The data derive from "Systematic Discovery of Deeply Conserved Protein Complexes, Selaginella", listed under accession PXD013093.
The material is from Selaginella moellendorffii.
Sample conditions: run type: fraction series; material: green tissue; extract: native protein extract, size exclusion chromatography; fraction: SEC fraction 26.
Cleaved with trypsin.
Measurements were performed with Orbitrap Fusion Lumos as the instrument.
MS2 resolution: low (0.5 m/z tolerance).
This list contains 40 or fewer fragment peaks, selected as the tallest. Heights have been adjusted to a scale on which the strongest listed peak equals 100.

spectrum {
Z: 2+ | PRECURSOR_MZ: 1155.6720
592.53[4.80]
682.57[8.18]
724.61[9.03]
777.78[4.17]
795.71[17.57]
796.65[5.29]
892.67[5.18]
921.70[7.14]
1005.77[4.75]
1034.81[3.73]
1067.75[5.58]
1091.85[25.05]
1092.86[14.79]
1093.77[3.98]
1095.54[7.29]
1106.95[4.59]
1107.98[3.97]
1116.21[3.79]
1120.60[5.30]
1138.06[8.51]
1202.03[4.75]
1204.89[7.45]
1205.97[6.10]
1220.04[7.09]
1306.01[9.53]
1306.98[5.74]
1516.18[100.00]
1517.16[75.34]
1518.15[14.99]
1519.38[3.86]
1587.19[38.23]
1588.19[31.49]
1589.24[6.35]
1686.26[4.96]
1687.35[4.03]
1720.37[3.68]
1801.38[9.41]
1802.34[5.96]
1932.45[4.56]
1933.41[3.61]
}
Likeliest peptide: GILLLDVAPLTLGIETVGGVMTK [99%]
Modifications: none; Calculated monoisotopic mass: 2309.3280 Da; Mass error: +0.6 ppm; Intensity explained: 84%; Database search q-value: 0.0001; Observed mass: 2309.329 Da; Order taken from the database: G1-L5, P9-L10, E15-V17, G18-V20, M21-K23
Assignments:
592.53  y6
724.61  b7
777.78  b8-H2O
795.71  b8
796.65  b8 M+1
921.70  y9
1034.81  y10
1091.85  y11
1092.86  y11 M+1
1106.95  b11
1107.98  b11 M+1
1202.03  b12-H2O
1204.89  y12
1205.97  y12 M+1
1220.04  b12
1306.01  y13
1306.98  y13 M+1
1516.18  y15
1517.16  y15 M+1
1587.19  y16
1588.19  y16 M+1
1686.26  y17
1687.35  y17 M+1
1801.38  y18
1802.34  y18 M+1
1932.45  b20
1933.41  b20 M+1